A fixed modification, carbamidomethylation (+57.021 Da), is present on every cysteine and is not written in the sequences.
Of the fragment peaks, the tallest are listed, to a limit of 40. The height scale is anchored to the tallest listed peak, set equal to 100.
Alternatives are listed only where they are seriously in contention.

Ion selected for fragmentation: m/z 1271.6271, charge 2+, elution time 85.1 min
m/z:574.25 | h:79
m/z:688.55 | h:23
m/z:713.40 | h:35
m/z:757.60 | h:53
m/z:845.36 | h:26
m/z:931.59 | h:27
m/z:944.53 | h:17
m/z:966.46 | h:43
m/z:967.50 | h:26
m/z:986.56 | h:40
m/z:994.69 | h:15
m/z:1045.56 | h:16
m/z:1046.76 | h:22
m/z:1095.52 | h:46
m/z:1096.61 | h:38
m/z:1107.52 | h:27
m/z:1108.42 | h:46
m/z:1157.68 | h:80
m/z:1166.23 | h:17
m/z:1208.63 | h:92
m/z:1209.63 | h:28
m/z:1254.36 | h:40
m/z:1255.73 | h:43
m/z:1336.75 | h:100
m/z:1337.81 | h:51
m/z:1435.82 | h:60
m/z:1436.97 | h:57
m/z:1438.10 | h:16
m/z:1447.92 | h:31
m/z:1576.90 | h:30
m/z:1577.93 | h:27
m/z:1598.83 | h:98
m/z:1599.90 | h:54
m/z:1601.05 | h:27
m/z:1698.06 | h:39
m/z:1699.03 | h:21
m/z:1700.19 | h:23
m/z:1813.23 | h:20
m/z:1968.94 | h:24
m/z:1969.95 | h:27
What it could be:
#1 IVDEDSADVYVKLEFMNPGSSVK	firm
Mods: none
Elemental formula: C112H176N26O39S
Monoisotopic mass: 2541.2309 Da
Bonds covered: 10 of 22
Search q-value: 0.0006
Protein: Cysteine synthase (HNR31_003544, A0A7W0BZF2)
Species: Thermaerobacillus caldiproteolyticus
Measured neutral mass: 2541.240 Da
Order not shown by the fragments: I1-D3, E4-D8, F15-M16, P18-K23
Assignments: y6+ = 574.25, y7+ = 688.55, b8+ = 845.36, b9+ = 944.53, y9+ = 966.46, y9+ isotope = 967.50, y10+ = 1095.52, y10+ isotope = 1096.61, b10+ = 1107.52, y20++ = 1108.42, y11+ = 1208.63, y11+ isotope = 1209.63, y12+ = 1336.75, y12+ isotope = 1337.81, y13+ = 1435.82, y13+ isotope = 1436.97, b14+ = 1576.90, b14+ isotope = 1577.93, y14+ = 1598.83, y14+ isotope = 1599.90, y15+ = 1698.06, y15+ isotope = 1699.03, b17+ = 1968.94, b17+ isotope = 1969.95

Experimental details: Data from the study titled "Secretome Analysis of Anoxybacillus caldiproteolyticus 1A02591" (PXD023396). The sample is from Thermaerobacillus caldiproteolyticus. Protease used: trypsin. Instrument = LTQ Orbitrap Elite; fragmentation = CID. Expect fragment mass errors of up to 0.5 m/z.